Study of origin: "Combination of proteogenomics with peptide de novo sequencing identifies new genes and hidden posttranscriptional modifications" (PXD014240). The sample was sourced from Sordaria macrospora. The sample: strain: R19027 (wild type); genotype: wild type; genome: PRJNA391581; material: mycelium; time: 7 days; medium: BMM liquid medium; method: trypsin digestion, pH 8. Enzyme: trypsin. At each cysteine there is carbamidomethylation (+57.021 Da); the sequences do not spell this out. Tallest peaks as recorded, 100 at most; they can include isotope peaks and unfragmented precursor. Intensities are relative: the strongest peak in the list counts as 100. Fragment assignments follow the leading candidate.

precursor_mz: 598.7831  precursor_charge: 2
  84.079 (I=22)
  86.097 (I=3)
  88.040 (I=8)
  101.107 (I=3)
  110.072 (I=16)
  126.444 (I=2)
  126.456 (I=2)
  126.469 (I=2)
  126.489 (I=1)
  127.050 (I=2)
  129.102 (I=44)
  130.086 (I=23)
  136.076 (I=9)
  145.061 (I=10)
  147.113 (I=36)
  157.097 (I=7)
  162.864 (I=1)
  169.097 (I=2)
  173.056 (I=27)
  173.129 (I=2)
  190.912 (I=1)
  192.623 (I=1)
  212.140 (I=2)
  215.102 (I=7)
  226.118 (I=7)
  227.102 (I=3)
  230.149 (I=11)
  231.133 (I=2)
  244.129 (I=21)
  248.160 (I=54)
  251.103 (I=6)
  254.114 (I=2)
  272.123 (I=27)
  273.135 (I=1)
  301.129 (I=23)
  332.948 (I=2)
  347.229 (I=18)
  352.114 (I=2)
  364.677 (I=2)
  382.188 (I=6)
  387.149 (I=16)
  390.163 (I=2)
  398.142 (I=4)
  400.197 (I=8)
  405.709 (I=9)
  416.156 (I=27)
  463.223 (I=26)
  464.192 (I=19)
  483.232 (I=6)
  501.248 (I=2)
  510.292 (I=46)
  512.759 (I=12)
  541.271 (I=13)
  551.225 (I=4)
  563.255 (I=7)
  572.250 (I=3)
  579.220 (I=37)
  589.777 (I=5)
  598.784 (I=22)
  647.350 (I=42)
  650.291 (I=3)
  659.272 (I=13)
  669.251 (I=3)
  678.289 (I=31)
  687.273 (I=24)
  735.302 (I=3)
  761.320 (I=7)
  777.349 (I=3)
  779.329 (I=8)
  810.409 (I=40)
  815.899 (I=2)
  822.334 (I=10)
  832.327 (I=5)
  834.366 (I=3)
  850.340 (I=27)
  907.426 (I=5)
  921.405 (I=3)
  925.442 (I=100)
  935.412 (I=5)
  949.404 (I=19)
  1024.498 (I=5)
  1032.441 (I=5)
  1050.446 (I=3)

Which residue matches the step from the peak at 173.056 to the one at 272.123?
The difference is 99.067, which corresponds to valine (V), residue mass 99.068.

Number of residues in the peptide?
Number of residues: 10.

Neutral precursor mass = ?
First m/z − 1.00728, then × 2: 1195.552 Da.

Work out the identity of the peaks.
ion	m/z
y1+ +K	147.113
y2+ +T	248.160
y3+ +V	347.229
y4+ +Y	510.292
y5+ +H	647.350
y6+ +Y	810.409
y6++	405.709
y7+ +D	925.442
y7++	463.223
y8+ +V	1024.498
y8++	512.759
y9++ +G	541.271
b2+ +DG	173.056
b3+ +V	272.123
b4+ +D	387.149
b6+ +YH	687.273
b7+ +Y	850.340
b8+ +V	949.404
b9+ +T	1050.446
y1-H2O+	129.102
y1-NH3+	130.086
y2-H2O+	230.149
y2-NH3+	231.133
y7-H2O+	907.426
b3-H2O+	254.114
b7-H2O+	832.327
b9-H2O+	1032.441
a1+	88.040
a2+	145.061
a3+	244.129
a8+	921.405
p-H2O++	589.777
p++	598.784
internal GV	157.097
internal VD	215.102
internal YH-CO	273.135
internal YH	301.129
internal HYV	400.197
internal DYH	416.156
internal YHY	464.192
internal HYVT	501.248
internal DYHY	579.220
K immonium	101.107
H immonium	110.072
Y immonium	136.076

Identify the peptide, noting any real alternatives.
DGVDYHYVTK - 99%

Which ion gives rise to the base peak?
Peak m/z 925.442 -> y7+: the last 7 residues (DYHYVTK), charge 1+.